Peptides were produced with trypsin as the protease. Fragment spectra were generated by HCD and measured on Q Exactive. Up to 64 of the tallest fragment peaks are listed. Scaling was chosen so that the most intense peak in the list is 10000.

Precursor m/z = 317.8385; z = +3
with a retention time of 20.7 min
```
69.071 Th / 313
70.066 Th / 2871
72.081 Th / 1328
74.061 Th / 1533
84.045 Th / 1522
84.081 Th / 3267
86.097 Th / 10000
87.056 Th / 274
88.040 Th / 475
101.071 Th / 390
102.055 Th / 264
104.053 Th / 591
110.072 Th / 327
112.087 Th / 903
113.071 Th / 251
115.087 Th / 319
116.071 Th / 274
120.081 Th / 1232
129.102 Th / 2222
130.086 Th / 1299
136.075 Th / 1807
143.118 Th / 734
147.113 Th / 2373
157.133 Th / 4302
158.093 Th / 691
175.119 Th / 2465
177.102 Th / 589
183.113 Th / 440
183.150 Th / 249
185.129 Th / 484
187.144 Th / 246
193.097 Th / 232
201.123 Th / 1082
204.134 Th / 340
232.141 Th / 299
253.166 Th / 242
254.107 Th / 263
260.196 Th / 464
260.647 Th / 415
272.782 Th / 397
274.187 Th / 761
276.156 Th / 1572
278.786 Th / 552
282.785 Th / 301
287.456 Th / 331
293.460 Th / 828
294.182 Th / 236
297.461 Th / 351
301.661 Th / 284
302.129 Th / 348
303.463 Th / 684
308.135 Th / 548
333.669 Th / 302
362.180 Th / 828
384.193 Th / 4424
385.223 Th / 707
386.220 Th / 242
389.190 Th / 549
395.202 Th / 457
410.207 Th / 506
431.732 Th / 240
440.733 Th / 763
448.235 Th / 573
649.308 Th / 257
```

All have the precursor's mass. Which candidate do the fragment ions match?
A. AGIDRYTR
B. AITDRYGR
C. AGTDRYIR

Option B: AITDRYGR.

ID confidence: 99%
Labelled peaks:
m/z 74.061: imm. T
m/z 86.097: imm. L/I
m/z 88.040: imm. D
m/z 112.087: imm. R-NH3
m/z 136.075: imm. Y
m/z 157.133: a2
m/z 158.093: y1-NH3
m/z 175.119: y1
m/z 185.129: b2
m/z 232.141: y2
m/z 276.156: y4^2+
m/z 333.669: y5^2+
m/z 384.193: y6^2+
m/z 395.202: y3
m/z 431.732: y7-H2O^2+
m/z 440.733: y7^2+
m/z 649.308: y5-NH3